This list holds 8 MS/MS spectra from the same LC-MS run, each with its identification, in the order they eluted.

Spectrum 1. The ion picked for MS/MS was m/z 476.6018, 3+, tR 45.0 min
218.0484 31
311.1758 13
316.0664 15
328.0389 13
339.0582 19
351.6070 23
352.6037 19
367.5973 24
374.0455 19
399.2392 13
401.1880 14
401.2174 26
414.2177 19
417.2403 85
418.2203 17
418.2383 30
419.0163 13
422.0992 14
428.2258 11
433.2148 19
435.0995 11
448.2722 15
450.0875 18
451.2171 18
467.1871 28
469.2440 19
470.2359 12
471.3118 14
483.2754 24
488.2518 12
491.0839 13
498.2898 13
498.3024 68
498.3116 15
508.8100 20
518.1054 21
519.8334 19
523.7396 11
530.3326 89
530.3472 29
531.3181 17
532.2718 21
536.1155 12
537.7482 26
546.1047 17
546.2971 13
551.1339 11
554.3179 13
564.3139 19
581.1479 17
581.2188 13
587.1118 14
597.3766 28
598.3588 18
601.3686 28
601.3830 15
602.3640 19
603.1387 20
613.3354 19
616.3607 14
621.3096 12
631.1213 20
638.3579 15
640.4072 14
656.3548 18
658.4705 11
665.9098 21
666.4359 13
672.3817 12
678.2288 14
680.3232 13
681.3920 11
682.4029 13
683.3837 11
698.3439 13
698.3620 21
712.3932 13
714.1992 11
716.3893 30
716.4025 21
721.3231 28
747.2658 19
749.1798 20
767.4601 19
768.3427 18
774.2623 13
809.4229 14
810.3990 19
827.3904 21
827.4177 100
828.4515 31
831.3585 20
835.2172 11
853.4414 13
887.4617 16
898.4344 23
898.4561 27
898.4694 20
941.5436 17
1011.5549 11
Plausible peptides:
* LRIDVDDALIER (confident)
Molecular formula: C61H106N18O21; Precursor error: +3.9 ppm; Cleavages seen: 6 of 11; Protein's organism: Candidatus Lokiarchaeum; Precursor neutral mass: 1426.784 Da
Fragment ions: b7 = 827.4177, y4 = 530.3326, y3 = 417.2403, b4 = 498.3024, y6 = 716.3893, y5 = 601.3686, b5 = 597.3766, b8 = 898.4694, b7^2 = 414.2177, b7-NH3 = 810.3990, b7-H2O = 809.4229, b6 = 712.3932, y3-H2O = 399.2392, b9 = 1011.5549

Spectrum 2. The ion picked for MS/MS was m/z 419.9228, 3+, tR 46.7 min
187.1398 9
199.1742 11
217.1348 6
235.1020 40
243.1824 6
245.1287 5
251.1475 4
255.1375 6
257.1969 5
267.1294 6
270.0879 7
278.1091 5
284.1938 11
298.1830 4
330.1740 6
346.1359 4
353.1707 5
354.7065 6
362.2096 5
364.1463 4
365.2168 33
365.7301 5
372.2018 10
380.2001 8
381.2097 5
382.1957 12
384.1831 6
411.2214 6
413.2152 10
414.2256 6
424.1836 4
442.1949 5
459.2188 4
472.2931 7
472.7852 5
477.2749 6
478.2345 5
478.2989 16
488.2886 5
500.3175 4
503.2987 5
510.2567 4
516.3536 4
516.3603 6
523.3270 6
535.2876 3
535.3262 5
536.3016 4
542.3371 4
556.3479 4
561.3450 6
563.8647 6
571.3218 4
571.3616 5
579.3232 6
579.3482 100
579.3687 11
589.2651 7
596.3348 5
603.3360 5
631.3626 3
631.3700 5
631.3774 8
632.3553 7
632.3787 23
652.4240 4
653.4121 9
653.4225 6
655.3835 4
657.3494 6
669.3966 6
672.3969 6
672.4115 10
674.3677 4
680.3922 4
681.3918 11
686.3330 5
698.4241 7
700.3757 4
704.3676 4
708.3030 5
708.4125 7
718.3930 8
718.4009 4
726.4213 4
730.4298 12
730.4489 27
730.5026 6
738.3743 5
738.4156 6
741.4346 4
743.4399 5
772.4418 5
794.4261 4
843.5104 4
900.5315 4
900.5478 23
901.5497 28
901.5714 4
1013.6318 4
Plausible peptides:
* MILGLVDQLKK (fairly confident)
Molecular formula: C57H104N14O15S; Precursor error: -4.8 ppm; Cleavages seen: 6 of 10; Protein's organism: Candidatus Lokiarchaeum; Precursor neutral mass: 1256.747 Da
Fragment ions: y6 = 730.4489, y8 = 900.5478, y5 = 631.3774, y10^2 = 563.8647, a2 = 217.1348, y6^2 = 365.7301, b2 = 245.1287, y2-H2O = 257.1969, y9 = 1013.6318, y4 = 516.3536

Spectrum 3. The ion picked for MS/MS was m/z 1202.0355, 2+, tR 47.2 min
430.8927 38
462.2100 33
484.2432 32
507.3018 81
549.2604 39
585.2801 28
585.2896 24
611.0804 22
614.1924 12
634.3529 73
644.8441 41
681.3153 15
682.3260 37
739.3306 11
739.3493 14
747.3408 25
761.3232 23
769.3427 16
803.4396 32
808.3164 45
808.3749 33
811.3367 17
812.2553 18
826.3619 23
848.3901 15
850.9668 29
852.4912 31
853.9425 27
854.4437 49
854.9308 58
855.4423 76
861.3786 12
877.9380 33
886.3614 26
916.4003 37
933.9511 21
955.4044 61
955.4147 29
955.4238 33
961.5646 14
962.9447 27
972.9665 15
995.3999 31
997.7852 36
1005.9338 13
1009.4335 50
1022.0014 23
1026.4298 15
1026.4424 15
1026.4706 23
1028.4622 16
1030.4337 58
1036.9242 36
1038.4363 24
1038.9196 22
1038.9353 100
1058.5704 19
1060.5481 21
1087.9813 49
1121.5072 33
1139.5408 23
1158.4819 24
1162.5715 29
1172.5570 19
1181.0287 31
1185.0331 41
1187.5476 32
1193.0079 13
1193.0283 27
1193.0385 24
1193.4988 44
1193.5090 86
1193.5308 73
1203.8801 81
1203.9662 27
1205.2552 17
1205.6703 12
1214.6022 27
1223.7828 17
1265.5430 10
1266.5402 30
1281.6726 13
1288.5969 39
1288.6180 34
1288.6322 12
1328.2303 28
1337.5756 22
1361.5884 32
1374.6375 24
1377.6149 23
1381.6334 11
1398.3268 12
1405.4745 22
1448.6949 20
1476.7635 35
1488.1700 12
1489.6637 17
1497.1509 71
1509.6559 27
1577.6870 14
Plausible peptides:
* EVVEQNSEDSFLAESFESNSR (fairly confident)
Molecular formula: C100H151N27O42; Precursor error: +2.3 ppm; Cleavages seen: 9 of 20; Protein's organism: Candidatus Lokiarchaeum; Precursor neutral mass: 2402.056 Da
Fragment ions: prec-NH3^2 = 1193.5090, b9 = 1030.4337, y9-NH3 = 1009.4335, y19^2 = 1087.9813, y10-H2O = 1121.5072, y8 = 955.4147, prec-H2O^2 = 1193.0283, y18^2 = 1038.4363, b5 = 585.2896, y7 = 826.3619, b12 = 1377.6149, y10 = 1139.5408, b7-NH3 = 769.3427, y9 = 1026.4424, b6-H2O = 681.3153, b14 = 1577.6870, y6 = 739.3306

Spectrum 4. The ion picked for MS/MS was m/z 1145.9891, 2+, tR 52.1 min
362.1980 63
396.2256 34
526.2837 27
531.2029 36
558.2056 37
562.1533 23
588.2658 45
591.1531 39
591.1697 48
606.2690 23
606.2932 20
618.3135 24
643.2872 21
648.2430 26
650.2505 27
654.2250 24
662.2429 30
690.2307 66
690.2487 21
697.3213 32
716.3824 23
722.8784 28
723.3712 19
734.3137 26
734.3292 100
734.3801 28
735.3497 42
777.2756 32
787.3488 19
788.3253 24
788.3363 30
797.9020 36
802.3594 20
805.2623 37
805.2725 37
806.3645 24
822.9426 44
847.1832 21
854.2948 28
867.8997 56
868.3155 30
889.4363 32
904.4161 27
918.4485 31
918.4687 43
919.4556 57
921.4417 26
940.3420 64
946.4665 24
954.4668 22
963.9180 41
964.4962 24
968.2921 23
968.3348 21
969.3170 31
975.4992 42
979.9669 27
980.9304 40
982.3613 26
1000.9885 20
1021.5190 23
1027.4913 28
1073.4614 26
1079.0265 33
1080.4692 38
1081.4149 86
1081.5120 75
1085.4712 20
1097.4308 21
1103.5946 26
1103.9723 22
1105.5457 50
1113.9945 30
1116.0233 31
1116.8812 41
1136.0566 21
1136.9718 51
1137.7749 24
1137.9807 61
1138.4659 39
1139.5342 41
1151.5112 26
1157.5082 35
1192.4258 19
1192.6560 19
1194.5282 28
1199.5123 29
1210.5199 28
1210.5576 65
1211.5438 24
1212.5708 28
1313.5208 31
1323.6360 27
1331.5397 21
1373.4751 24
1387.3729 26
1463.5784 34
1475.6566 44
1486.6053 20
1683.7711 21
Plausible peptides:
* C[Carbamidomethyl]DADEVDYIEYLAQDENTK (confident)
Molecular formula: C96H143N23O40S; Precursor error: +2.3 ppm; Cleavages seen: 11 of 18; Protein's organism: Candidatus Lokiarchaeum; Precursor neutral mass: 2289.964 Da
Fragment ions: y6 = 734.3292, b9 = 1081.4149, y9 = 1081.5120, y10 = 1210.5576, y3 = 362.1980, prec-H2O^2 = 1136.9718, b5 = 591.1697, y5-H2O = 588.2658, y12-NH3^2 = 735.3497, y16-H2O^2 = 963.9180, b7 = 805.2623, y8 = 918.4485, y7-NH3 = 788.3363, a6 = 662.2429, y11 = 1323.6360, y5 = 606.2690, y14-NH3 = 1683.7711, b6 = 690.2487, b8 = 968.3348, b12 = 1486.6053, y7-H2O = 787.3488, b10-H2O = 1192.4258

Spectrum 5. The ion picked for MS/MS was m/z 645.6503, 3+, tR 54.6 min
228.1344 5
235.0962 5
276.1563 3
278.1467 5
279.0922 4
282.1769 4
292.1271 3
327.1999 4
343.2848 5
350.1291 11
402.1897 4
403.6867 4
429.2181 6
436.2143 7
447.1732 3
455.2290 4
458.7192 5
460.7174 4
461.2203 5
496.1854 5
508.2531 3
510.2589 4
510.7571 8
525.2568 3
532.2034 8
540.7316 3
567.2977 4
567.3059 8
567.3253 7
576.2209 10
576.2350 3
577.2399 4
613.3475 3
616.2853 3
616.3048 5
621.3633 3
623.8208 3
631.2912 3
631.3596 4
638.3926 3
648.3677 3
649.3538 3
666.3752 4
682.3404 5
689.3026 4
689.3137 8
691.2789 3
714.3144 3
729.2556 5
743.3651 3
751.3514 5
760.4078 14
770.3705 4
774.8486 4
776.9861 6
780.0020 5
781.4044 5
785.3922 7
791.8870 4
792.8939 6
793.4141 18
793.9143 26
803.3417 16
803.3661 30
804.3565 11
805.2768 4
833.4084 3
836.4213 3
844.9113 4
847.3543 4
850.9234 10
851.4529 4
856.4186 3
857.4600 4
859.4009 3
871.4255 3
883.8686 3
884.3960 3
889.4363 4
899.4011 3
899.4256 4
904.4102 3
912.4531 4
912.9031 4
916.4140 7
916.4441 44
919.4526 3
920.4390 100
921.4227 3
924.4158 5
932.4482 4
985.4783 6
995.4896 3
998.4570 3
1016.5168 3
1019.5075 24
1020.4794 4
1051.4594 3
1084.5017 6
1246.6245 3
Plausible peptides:
* AYDPEINLVC[Carbamidomethyl]EELIEK (confident)
Molecular formula: C85H135N19O30S; Precursor error: -2.7 ppm; Cleavages seen: 11 of 15; Protein's organism: Candidatus Lokiarchaeum; Precursor neutral mass: 1933.929 Da
Fragment ions: y7 = 920.4390, b8 = 916.4441, b7 = 803.3661, y13^2 isotope = 793.9143, y8 = 1019.5075, y13^2 = 793.4141, y6 = 760.4078, b3 = 350.1291, y14^2 = 850.9234, internal C[Carbamidomethyl]EEL = 532.2034, b6 = 689.3137, internal IN = 228.1344, internal NLV = 327.1999, y5 = 631.3596, b8-NH3 = 899.4256, y15^2 = 932.4482, y7^2 = 460.7174, y8^2 = 510.2589, y2 = 276.1563, y10 = 1246.6245, y5-H2O = 613.3475, b5 = 576.2350, y10^2 = 623.8208

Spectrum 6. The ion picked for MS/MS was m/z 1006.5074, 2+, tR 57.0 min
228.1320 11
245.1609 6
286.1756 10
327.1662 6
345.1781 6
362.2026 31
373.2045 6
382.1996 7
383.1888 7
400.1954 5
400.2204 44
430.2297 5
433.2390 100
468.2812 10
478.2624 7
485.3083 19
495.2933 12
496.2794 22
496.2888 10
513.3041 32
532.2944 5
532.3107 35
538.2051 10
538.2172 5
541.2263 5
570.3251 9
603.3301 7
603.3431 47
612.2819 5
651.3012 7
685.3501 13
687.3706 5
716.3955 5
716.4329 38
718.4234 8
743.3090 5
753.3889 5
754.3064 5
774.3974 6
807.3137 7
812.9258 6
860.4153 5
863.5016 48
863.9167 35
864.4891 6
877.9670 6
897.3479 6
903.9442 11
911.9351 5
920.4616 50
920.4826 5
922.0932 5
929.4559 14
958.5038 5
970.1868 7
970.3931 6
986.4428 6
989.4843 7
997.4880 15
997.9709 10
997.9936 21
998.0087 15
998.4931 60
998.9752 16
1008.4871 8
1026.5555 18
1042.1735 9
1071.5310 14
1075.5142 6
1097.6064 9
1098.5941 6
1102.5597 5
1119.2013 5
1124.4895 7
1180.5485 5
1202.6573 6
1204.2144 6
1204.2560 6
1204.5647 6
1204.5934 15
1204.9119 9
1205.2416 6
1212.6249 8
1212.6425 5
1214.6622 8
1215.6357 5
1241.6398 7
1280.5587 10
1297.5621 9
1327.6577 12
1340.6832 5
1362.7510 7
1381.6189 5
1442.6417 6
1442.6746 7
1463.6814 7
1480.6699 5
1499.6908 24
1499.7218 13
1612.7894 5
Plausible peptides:
* TALNLGDDDAYFLAVASQK (confident)
Molecular formula: C89H138N22O31; Precursor error: +5.2 ppm; Cleavages seen: 15 of 18; Protein's organism: Candidatus Lokiarchaeum; Precursor neutral mass: 2011.000 Da
Fragment ions: y4 = 433.2390, y17^2 = 920.4616, y8 = 863.5016, y6 = 603.3431, b4 = 400.2204, y7 = 716.4329, y5 = 532.3107, y16^2 = 863.9167, b5 = 513.3041, y3 = 362.2026, y14 = 1499.6908, b5-NH3 = 496.2794, prec-NH3^2 = 997.9936, a5 = 485.3083, y9 = 1026.5555, prec-H2O^2 = 997.4880, b7 = 685.3501, b5-H2O = 495.2933, y12 = 1327.6577, internal LN = 228.1320, b3 = 286.1756, b6 = 570.3251, y10 = 1097.6064, y11 = 1212.6249, b4-NH3 = 383.1888, y13 = 1442.6746, b14-NH3 = 1463.6814, y3-NH3 = 345.1781, b10 = 986.4428, b14 = 1480.6699, y15 = 1612.7894, y17-NH3^2 = 911.9351

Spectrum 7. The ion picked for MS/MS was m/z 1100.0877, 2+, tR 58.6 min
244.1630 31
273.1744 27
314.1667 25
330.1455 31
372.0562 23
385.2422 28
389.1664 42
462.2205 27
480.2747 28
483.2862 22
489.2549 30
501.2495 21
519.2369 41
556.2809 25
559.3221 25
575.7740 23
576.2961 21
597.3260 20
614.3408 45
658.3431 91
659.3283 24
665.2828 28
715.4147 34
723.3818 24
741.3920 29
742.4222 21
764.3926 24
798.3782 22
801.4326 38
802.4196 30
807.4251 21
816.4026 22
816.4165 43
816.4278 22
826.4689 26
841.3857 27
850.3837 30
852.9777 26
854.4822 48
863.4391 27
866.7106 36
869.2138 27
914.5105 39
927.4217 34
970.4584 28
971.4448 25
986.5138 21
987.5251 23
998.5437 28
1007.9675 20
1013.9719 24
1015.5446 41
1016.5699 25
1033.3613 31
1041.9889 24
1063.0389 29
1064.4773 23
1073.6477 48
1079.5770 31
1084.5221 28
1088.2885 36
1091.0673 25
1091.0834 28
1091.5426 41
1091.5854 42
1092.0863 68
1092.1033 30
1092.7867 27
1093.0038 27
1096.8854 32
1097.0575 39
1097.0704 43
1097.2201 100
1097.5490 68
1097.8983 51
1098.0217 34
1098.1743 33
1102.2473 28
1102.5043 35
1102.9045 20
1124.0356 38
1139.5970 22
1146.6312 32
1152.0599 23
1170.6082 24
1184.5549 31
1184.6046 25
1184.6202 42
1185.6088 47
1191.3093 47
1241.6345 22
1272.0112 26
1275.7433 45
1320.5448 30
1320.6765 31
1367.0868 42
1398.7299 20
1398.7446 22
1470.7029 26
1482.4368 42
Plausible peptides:
* AQGFGLGGILTPTGIGTPVEEGK (fairly confident)
Molecular formula: C98H159N25O32; Precursor error: +1.2 ppm; Cleavages seen: 7 of 22; Protein's organism: Candidatus Lokiarchaeum; Precursor neutral mass: 2198.161 Da
Fragment ions: y6 = 658.3431, prec-NH3^2 isotope = 1092.0863, y8 = 816.4165, y12 = 1184.6202, prec-NH3^2 = 1091.5854, b11 = 1015.5446, b10 = 914.5105, b9 = 801.4326, y7-H2O = 741.3920, b11-NH3 = 998.5437, prec-H2O^2 = 1091.0834, y4 = 462.2205, b6-H2O = 556.2809, y10 isotope = 987.5251, y14 = 1398.7446, y10 = 986.5138

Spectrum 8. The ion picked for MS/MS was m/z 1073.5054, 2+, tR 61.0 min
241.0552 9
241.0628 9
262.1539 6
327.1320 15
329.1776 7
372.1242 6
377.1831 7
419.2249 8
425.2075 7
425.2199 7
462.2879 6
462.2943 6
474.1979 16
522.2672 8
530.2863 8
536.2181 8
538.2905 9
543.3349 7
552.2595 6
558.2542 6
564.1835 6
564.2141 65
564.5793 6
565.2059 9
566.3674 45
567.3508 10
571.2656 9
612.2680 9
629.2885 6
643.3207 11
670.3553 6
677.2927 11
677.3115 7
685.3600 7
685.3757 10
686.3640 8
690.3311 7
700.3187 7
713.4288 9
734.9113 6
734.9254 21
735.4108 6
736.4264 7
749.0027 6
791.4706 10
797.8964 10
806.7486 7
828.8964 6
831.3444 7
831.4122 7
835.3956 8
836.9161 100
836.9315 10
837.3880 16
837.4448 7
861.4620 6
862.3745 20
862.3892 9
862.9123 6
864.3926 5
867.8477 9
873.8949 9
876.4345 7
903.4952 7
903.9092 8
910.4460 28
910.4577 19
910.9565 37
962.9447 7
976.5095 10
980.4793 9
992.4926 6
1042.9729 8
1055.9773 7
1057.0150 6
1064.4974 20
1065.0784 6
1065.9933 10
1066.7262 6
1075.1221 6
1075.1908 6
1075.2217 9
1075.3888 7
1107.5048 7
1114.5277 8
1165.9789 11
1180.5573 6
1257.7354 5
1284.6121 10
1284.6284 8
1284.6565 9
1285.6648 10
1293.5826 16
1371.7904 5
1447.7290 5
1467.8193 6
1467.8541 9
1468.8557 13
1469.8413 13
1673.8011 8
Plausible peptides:
* YYFPQYGPFSDATFTTLK (fairly confident)
Molecular formula: C105H140N20O29; Precursor error: -6.2 ppm; Cleavages seen: 6 of 17; Protein's organism: Candidatus Lokiarchaeum; Precursor neutral mass: 2144.996 Da
Fragment ions: y15^2 = 836.9161, y16^2 = 910.4460, prec-H2O^2 = 1064.4974, b6 = 862.3745, b3 = 474.1979, b2 = 327.1320, y12 isotope = 1285.6648, b4 = 571.2656, y12 = 1284.6565, internal PQYGPF = 690.3311, y4 = 462.2943, y13 = 1447.7290

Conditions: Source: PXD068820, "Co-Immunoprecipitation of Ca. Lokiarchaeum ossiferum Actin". The specimen is from Candidatus Lokiarchaeum ossiferum. The sample: material: formaldehyde-crosslinked cell lysate; treatment: IgG beads (control); extract: immunoprecipitation, on-bead digest. The digesting enzyme was trypsin. Measured on timsTOF HT.